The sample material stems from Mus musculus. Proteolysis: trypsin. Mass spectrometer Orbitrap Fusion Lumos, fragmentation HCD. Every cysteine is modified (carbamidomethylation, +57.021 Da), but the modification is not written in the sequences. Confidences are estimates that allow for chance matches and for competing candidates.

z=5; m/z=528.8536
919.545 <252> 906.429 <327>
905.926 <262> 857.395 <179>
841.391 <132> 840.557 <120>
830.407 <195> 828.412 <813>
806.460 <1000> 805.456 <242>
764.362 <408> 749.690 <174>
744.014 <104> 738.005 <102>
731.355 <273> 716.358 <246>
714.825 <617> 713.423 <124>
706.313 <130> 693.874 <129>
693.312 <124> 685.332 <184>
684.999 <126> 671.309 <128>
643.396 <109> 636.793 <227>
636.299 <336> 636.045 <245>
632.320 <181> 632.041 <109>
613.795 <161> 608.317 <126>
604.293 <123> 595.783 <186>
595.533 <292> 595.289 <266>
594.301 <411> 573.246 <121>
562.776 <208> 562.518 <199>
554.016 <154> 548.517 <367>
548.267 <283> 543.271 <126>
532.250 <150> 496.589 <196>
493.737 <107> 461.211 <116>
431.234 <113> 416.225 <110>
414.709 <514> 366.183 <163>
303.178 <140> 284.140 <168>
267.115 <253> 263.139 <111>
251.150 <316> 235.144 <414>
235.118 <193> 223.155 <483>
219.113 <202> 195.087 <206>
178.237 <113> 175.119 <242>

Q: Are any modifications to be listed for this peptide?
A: None to report.

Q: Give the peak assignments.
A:
- 175.119: y1 +R
- 303.178: y3 +AG
- 431.234: y4 +Q
- 594.301: y5 +Y
- 731.355: y6 +H
- 366.183: y6^2+
- 828.412: y7 +P
- 414.709: y7^2+
- 613.795: y10^2+ +FNH
- 671.309: y11^2+ +D
- 714.825: y12^2+ +S
- 764.362: y13^2+ +V
- 857.395: y14^2+ +W
- 905.926: y15^2+ +P
- 604.293: y15^3+
- 684.999: y18^3+ +GGK
- 749.690: y20^3+ +GH
- 263.139: b2 +VY
- 830.407: b8
- 706.313: y12-NH3^2+
- 548.267: b10-H2O^2+
- 235.144: a2
- 195.087: internal GH
- 235.118: internal HP
- 284.140: internal PW
- 685.332: y18^3+ iso1
- 906.429: y15^2+ iso1

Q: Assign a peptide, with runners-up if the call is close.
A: VYMGHGGKPWVSDFNHPHYQAGR, 0.99

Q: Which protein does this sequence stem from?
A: Cytosolic non-specific dipeptidase (Cndp2, Q9D1A2), residues 376 to 398.

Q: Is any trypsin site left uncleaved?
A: It has none.